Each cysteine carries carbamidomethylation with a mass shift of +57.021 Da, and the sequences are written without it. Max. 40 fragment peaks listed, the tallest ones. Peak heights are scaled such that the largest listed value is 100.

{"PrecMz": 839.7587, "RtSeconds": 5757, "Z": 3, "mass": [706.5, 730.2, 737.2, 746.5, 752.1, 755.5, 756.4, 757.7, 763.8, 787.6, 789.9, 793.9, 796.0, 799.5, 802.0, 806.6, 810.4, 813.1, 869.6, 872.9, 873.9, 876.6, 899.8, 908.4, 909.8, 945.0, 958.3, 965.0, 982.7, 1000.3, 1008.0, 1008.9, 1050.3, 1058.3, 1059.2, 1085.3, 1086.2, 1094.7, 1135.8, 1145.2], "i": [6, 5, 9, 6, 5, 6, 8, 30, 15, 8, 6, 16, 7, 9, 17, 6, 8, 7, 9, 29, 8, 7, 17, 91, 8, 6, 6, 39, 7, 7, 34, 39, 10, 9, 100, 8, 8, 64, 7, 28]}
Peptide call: DNTATSIAASTMKNELNHLASTVK, highly likely, 90%
Modifications: none
Monoisotopic mass: 2516.2541 Da
Error: +0.1 ppm
Intensity explained: 33%
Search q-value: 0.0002
Neutral mass: 2516.254 Da
Annotation: 755.5 = y7 | 756.4 = b8-H2O | 763.8 = y22^3 | 869.6 = y8 | 872.9 = y16^2 or b17-H2O^2 | 908.4 = y17^2 | 965.0 = y18^2 | 982.7 = y9 | 1008.0 = y19^2

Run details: organism=Schizosaccharomyces pombe OY26. Proteins were subjected to digestion with Asp-N. Acquisition: CID on LTQ Orbitrap Elite. MS2 resolution: low (0.5 m/z tolerance).